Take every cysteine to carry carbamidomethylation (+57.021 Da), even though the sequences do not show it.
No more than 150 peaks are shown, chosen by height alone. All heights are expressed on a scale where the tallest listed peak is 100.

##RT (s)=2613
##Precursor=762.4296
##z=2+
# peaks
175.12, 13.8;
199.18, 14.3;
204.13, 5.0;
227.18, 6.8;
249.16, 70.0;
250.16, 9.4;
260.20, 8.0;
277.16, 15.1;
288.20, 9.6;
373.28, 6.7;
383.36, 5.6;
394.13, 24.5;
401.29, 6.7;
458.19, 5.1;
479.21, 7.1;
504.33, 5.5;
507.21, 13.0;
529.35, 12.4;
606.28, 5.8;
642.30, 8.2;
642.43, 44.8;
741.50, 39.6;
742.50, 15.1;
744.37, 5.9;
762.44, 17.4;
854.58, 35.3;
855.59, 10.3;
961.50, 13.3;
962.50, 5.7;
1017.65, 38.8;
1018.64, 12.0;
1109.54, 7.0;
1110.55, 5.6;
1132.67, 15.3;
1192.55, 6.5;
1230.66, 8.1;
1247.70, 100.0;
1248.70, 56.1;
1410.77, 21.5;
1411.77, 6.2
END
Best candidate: IYN[Deamidated]DYLVLQLIR
Conf.: confident, 99%
Modified residues: deamidation on N3 | Elemental formula: C72H114N16O20 | Theoretical neutral mass: 1522.8395 Da | Share of listed intensity explained: 80% | Cleavages seen: 11 of 11 | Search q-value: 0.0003 | Order not shown by the fragments: none
Fragment ions:
175.12: y1
199.18: int(LI-CO)
227.18: int(LI)
249.16: a2
250.16: a2 isotope
277.16: b2
288.20: y2
394.13: int(YN[Deamidated]D)
401.29: y3
507.21: b4
529.35: y4
642.43: y5
741.50: y6
854.58: y7
855.59: y7 isotope
1017.65: y8
1132.67: y9
1230.66: y10-NH3
1247.70: y10
1248.70: y10 isotope
1410.77: y11
1411.77: y11 isotope

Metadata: The study characterises S-adenosylmethionine synthetase (PfSAMS) of Plasmodium falciparum with a conditional knockdown and proximity-dependent biotin identification (BioID). Parasite lines expressing PfSAMS fused to GFP-BirA were biotin-labelled, and biotinylated proteins from schizonts or gametocytes were enriched on streptavidin and compared with controls to define the PfSAMS interaction network. Sample conditions: organism: Plasmodium falciparum; strain: NF54; extract: streptavidin pull-down of biotinylated proteins; method: nanoLC-MS/MS Orbitrap Exploris 480 DDA positive mode. Digestion protease: trypsin. The experiment used HCD for fragmentation.